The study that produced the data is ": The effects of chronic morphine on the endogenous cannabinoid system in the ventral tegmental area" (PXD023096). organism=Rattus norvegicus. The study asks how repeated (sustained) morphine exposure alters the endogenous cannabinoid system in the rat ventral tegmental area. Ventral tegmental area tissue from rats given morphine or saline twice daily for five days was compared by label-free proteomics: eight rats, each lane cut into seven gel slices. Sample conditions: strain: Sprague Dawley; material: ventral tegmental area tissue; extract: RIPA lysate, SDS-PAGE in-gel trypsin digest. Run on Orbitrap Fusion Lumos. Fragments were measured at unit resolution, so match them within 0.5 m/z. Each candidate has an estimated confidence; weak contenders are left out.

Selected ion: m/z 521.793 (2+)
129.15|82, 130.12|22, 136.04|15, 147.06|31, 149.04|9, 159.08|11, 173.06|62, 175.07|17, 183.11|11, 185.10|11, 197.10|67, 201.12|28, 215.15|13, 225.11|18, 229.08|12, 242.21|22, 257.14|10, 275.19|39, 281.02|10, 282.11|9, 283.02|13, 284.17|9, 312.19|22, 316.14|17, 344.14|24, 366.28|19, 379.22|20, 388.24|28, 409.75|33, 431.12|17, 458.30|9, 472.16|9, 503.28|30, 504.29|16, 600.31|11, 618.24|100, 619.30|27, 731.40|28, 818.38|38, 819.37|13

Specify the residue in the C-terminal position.
The residue is lysine (K).

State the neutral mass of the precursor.
1041.571 Da, from (m/z − 1.00728) × 2.

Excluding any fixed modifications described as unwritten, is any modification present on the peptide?
Yes. Mods: cyclisation to pyroglutamate on the N-terminus.

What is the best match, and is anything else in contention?
[-17.0265]-QLSLDDLKK - firm, 99%

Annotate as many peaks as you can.
* 129.15 = y1-H2O
* 147.06 = y1
* 197.10 = a2
* 225.11 = b2
* 257.14 = y2-H2O
* 275.19 = y2
* 312.19 = b3
* 366.28 = y6^2
* 388.24 = y3
* 409.75 = y7^2
* 503.28 = y4
* 600.31 = y5-H2O
* 618.24 = y5
* 619.30 = y5 13C
* 731.40 = y6
* 818.38 = y7
* 819.37 = y7 13C